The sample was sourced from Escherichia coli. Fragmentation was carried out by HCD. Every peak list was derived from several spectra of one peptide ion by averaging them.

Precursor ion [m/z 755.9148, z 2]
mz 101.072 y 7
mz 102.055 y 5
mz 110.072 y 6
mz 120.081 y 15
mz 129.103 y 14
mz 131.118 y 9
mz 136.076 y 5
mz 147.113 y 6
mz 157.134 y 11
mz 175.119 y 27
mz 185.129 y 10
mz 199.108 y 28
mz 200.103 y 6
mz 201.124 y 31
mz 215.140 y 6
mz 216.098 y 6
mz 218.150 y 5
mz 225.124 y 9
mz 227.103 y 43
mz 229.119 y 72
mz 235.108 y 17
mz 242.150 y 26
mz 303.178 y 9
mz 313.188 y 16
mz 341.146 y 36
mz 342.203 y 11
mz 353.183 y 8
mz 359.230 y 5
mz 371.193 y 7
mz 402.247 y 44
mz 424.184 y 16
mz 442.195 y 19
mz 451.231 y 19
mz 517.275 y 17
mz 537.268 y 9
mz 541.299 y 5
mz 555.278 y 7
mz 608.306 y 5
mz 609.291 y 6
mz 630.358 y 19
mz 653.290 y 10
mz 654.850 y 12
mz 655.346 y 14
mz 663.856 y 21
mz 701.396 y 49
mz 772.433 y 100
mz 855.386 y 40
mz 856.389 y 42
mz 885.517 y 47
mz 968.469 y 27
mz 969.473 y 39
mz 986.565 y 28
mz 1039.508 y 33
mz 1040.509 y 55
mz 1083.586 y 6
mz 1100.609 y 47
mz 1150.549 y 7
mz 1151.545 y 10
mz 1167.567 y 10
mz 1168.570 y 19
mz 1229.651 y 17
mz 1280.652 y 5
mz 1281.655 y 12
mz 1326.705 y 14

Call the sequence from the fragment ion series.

Precursor: m/z 755.9148; charge: 2+; neutral mass: 1509.815 Da.

y series, C-terminal end first, starting from the mass of water plus a proton (19.018):
y1 175.119: +156.101 = R
y ion 303.178: +128.059 = tentatively Q, or A + G, order unknown
y ion 402.247: +99.069 = V
y ion 517.275: +115.028 = D
y ion 630.358: +113.083 = L/I
y ion 701.396: +71.038 = A
y ion 772.433: +71.037 = A
y ion 885.517: +113.084 = L/I
y ion 986.565: +101.048 = T
y ion 1100.609: +114.044 = N
y ion 1229.651: +129.042 = E
y ion 1326.705: +97.054 = P
Going from the last y ion to the whole peptide (MH+): 184.12 = tentatively A + L/I, order unknown

Together the steps give {184.12}PENTLAALDV{128.059}R, with each open stretch written as its mass. Each L may be isoleucine.

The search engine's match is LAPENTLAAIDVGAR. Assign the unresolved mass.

184.12: LA, 184.121 by calculation
128.059: GA, 128.059 by calculation
Peptide mass: 1509.815 Da (calculated).

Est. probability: 99%
Fragment ions: 102.055: Imm-E | 157.134: a2 | 175.119: y1 | 185.129: b2 | 303.178: y3 | 341.146: int. PEN | 371.193: int. AAID | 402.247: y4 | 442.195: int. PENT | 517.275: y5 | 555.278: int. PENTL | 608.306: b6-18 | 609.291: b6-17 | 630.358: y6 | 654.850: y13-18(2+) | 655.346: y13-17(2+) | 663.856: y13(2+) | 701.396: y7 | 772.433: y8 | 885.517: y9 | 986.565: y10 | 1083.586: y11-17 | 1100.609: y11 | 1229.651: y12 | 1326.705: y13